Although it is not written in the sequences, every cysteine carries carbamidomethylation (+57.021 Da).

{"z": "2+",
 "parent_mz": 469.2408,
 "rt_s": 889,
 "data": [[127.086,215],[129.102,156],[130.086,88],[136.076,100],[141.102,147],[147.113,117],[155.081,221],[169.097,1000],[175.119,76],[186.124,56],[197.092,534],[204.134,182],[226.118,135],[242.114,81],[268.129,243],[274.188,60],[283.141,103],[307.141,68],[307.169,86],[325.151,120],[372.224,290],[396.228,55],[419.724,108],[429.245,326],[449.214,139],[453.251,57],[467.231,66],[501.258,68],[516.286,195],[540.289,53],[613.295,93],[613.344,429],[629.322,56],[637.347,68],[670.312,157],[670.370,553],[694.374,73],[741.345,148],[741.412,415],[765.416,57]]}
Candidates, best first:
- [+42.0106]-GPAGPSGPAGK (confidence 99%)
Chemical formula: C40H64N12O14
Theoretical neutral mass: 936.4665 Da
Bond coverage: 8 of 10
What each peak is:
internal GP-CO: 127.086
y1-H2O: 129.102
y1-NH3: 130.086
y1: 147.113
internal GP: 155.081
a2: 169.097
y2-H2O: 186.124
b2: 197.092
y2: 204.134
internal PAG: 226.118
internal GPS: 242.114
b3: 268.129
internal GPAG: 283.141
b4-H2O: 307.141
y7(2+): 307.169
b4: 325.151
y4: 372.224
y10(2+): 419.724
y5: 429.245

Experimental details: Origin (species): Homo sapiens. Sample conditions: clinical group: histologically normal; time: adult; material: colon; extract: SDS-PAGE gel protein fractionation; method: gel fractionation, LTQ Orbitrap Elite; fraction: 07. The proteins were cleaved with trypsin. The fragments were produced by HCD.